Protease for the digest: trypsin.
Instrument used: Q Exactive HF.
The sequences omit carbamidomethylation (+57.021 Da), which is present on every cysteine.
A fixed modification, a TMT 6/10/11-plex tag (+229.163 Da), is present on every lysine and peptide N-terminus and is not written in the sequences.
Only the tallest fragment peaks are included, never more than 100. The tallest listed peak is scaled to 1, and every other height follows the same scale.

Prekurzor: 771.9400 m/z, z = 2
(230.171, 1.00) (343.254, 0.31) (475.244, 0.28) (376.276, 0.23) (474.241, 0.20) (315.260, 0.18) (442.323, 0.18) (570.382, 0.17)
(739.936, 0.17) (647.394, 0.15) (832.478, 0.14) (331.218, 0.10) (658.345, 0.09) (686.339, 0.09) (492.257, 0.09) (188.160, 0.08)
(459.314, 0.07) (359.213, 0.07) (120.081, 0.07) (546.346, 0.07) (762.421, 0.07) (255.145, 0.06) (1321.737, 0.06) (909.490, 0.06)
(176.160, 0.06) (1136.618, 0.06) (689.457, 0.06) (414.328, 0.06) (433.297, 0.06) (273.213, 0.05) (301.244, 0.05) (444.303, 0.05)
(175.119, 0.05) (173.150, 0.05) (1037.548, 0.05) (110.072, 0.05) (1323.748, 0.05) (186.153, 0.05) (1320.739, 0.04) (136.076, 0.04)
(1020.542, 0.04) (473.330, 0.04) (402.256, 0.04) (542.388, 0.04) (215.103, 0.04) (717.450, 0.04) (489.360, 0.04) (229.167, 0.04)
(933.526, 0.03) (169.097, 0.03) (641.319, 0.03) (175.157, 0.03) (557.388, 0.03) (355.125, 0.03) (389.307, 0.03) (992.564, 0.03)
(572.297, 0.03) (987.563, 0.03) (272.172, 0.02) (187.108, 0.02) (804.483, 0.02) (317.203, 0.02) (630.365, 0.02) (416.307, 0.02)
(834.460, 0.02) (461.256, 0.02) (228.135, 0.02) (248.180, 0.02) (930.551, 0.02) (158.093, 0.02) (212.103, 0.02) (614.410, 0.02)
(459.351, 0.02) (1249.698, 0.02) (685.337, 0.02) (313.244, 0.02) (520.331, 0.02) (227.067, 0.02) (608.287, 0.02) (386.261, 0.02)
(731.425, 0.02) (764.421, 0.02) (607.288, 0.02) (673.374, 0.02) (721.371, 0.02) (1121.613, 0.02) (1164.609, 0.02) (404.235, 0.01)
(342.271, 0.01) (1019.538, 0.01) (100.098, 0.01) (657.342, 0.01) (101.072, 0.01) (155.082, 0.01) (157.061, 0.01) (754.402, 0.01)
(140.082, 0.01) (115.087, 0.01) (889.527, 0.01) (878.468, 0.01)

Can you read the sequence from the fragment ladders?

The precursor, m/z 771.9400 with charge state 2+, has neutral mass 1541.865 Da.

b-ion series, N-terminus onward, starting at 1.007 (a proton):
b1 343.254: +342.247 = L/I with the terminal +229.16
b2 442.323: +99.069 = V
b3 570.382: +128.059 = Q
b4 717.450: +147.068 = F
b5 832.478: +115.028 = D
b6 933.526: +101.048 = T
Whole peptide (MH+, less water) minus the last b ion: 591.34 = an unresolved gap

That gives LVQFDT<gap 591.34>; these steps do not settle the rest. L = Leu or Ile.

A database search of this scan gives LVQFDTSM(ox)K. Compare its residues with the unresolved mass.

Gap 591.34 -> SM(ox)K(tmt) (591.325)
The peptide's calculated mass is 1541.853 Da.

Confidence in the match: confident
Annotated peaks: 101.072 [imm. Q]; 120.081 [imm. F]; 230.171 [intact tag]; 315.260 [a1]; 343.254 [b1]; 376.276 [y1]; 414.328 [a2]; 442.323 [b2]; 459.314 [y2-CH4SO]; 542.388 [a3]; 546.346 [y3-CH4SO]; 570.382 [b3]; 647.394 [y4-CH4SO]; 689.457 [a4]; 717.450 [b4]; 739.936 [precursor-CH4SO(2+)]; 762.421 [y5-CH4SO]; 804.483 [a5]; 832.478 [b5]; 909.490 [y6-CH4SO]; 933.526 [b6]; 1037.548 [y7-CH4SO]; 1136.618 [y8-CH4SO]